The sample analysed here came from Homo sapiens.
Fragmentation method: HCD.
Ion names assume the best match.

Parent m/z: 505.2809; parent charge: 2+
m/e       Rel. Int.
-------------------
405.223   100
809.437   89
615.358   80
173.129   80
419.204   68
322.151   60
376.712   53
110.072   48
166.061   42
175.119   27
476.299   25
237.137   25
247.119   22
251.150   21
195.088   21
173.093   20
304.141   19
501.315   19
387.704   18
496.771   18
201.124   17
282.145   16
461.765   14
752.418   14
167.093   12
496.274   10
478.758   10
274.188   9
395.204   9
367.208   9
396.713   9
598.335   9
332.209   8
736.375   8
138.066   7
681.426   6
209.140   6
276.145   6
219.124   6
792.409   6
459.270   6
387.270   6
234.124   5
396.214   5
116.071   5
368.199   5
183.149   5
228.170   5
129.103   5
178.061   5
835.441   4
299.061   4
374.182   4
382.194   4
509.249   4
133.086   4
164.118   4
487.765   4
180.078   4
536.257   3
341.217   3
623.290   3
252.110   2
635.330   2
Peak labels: 110.072 -> Imm-H, 167.093 -> int GH-CO, 173.129 -> a2, 175.119 -> y1, 195.088 -> int GH, 201.124 -> b2, 252.110 -> int HN, 274.188 -> y2, 367.208 -> a4, 368.199 -> y6-NH3²⁺, 376.712 -> y6²⁺, 387.270 -> y3, 395.204 -> b4, 396.713 -> y7-NH3²⁺, 405.223 -> y7²⁺, 461.765 -> y8²⁺, 496.274 -> precursor-H2O²⁺, 496.771 -> precursor-NH3²⁺, 501.315 -> y4, 509.249 -> b5, 598.335 -> y5-NH3, 615.358 -> y5, 623.290 -> b6, 736.375 -> b7, 752.418 -> y6, 792.409 -> y7-NH3, 809.437 -> y7, 835.441 -> b8
Plausible peptides: {"SLGHNNIVR": 0.99}
Molecular formula: C42H72N16O13
Theoretical neutral mass: 1008.5465 Da
Intensity explained: 60%
Bond coverage: 8 of 8
Source protein: Cleavage stimulation factor subunit 1 (CSTF1, Q05048)
Position in protein: 393-401
Measured neutral mass: 1008.547 Da
Order not fixed by the main ion series: none